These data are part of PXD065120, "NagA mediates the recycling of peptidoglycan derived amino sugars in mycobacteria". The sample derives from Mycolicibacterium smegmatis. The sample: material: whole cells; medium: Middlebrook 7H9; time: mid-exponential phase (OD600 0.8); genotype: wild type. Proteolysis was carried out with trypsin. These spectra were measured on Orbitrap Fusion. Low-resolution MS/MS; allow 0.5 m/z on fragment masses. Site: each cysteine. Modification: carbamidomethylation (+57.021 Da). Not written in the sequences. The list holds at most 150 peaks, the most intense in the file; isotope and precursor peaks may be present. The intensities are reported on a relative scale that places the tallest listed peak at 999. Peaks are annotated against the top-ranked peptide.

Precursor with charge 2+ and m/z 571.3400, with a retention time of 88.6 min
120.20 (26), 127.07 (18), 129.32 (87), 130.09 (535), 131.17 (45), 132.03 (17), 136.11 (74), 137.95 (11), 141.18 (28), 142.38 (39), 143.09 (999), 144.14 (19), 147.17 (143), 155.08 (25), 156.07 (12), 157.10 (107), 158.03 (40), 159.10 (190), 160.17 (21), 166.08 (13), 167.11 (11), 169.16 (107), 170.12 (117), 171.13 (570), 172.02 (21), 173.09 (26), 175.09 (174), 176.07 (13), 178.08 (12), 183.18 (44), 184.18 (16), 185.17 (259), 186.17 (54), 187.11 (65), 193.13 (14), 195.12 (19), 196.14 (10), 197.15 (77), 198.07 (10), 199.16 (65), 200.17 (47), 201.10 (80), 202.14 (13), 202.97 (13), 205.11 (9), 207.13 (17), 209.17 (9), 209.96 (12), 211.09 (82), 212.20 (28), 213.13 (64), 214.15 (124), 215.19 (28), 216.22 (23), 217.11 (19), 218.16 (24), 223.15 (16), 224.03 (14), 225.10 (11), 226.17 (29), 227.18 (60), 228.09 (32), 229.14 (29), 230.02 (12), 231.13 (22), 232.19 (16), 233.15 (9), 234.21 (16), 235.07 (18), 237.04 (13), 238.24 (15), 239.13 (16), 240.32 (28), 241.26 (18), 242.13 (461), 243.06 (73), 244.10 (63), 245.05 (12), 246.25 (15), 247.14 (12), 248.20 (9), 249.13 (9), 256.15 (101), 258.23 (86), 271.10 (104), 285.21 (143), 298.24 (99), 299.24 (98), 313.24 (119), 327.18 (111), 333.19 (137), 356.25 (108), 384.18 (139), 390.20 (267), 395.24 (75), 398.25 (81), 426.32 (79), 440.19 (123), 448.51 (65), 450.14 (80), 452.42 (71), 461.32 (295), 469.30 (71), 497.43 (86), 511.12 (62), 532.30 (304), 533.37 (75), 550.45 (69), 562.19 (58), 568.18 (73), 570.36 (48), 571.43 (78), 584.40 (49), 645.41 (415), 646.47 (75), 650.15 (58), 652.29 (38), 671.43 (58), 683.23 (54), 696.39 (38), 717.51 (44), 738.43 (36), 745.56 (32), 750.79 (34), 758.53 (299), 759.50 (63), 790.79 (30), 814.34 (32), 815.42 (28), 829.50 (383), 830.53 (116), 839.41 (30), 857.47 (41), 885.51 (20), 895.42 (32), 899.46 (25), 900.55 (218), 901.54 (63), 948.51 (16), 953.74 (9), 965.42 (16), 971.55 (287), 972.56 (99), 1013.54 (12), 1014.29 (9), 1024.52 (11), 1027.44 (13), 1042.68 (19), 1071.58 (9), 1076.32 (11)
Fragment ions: y1-17 = 130.09, a2 = 143.09, y1 = 147.17, Imm-W = 159.10, b2 = 171.13, a3 = 214.15, b3 = 242.13, a4 = 285.21, b4 = 313.24, y2 = 333.19, a5 = 356.25, b5 = 384.18, y3 = 390.20, y4 = 461.32, a6 = 469.30, b6 = 497.43, y5 = 532.30, y5+i = 533.37, y6 = 645.41, y6+i = 646.47, y7 = 758.53, y7+i = 759.50, y8 = 829.50, y8+i = 830.53, y9 = 900.55, y9+i = 901.54, y10 = 971.55, y10+i = 972.56
Candidate peptides:
1. GIAAALLAAGWK, 0.99
Formula: C54H88N14O13; Calculated monoisotopic mass: 1140.6655 Da; Explained intensity: 57%; Source protein: Short-chain dehydrogenase/reductase SDR (MSMEI_2850, I7G9W8); Protein positions: 18-29; Protein's organism: Mycolicibacterium smegmatis; Measured neutral mass: 1140.665 Da; Order not fixed by the main ion series: G1-I2